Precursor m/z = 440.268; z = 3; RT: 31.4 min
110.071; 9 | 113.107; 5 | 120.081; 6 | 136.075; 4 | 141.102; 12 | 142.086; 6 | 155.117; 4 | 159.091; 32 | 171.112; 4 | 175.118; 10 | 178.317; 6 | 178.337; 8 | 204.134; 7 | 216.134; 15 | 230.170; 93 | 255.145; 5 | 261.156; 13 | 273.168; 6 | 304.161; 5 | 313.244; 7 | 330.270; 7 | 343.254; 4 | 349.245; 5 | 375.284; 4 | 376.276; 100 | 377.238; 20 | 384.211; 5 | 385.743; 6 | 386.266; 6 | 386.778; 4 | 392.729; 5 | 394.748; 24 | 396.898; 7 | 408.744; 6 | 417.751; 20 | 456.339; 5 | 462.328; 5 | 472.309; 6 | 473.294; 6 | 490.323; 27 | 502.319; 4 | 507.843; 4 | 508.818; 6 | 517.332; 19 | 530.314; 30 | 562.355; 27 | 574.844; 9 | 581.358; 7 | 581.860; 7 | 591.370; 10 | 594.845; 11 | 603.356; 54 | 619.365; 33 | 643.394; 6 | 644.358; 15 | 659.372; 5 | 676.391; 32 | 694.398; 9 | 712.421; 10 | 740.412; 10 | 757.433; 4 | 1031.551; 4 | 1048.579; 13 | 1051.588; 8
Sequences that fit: {"IGDK[TMT6plex]NWK[TMT6plex]": 0.99}
Mods: a TMT 6/10/11-plex tag on K4 and a TMT 6/10/11-plex tag on K7; Calculated mass: 1317.7811 Da; Source protein: Cytoskeleton-associated protein 5 (CKAP5, Q14008); Order not fixed by the main ion series: none
Interpreted peaks:
110.071; 9 ? | 113.107; 5 ? | 120.081; 6 ? | 136.075; 4 ? | 141.102; 12 ? | 142.086; 6 ? | 155.117; 4 ? | 159.091; 32 imm W | 171.112; 4 b2 | 175.118; 10 ? | 178.317; 6 ? | 178.337; 8 ? | 204.134; 7 ? | 216.134; 15 ? | 230.170; 93 tag ion | 255.145; 5 ? | 261.156; 13 ? | 273.168; 6 y2-NH3++ | 304.161; 5 ? | 313.244; 7 ? | 330.270; 7 ? | 343.254; 4 ? | 349.245; 5 ? | 375.284; 4 ? | 376.276; 100 y1 | 377.238; 20 ? | 384.211; 5 ? | 385.743; 6 ? | 386.266; 6 ? | 386.778; 4 ? | 392.729; 5 ? | 394.748; 24 ? | 396.898; 7 ? | 408.744; 6 ? | 417.751; 20 ? | 456.339; 5 ? | 462.328; 5 ? | 472.309; 6 ? | 473.294; 6 ? | 490.323; 27 ? | 502.319; 4 ? | 507.843; 4 ? | 508.818; 6 y4-NH3++ | 517.332; 19 y4++ | 530.314; 30 int GDK[TMT6plex] | 562.355; 27 y2 | 574.844; 9 y5++ | 581.358; 7 ? | 581.860; 7 ? | 591.370; 10 ? | 594.845; 11 y6-NH3++ | 603.356; 54 y6++ | 619.365; 33 ? | 643.394; 6 b4 | 644.358; 15 int GDK[TMT6plex]N | 659.372; 5 y3-NH3 | 676.391; 32 y3 | 694.398; 9 ? | 712.421; 10 ? | 740.412; 10 b5-NH3 | 757.433; 4 b5 | 1031.551; 4 ? | 1048.579; 13 ? | 1051.588; 8 ?

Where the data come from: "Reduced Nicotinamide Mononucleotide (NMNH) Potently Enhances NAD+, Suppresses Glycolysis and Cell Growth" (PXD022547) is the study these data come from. The sample was sourced from Homo sapiens. Conditions of this sample: material: cultured cells. Peptides were produced with trypsin as the protease. Instrument and fragmentation method: Orbitrap Fusion Lumos, HCD.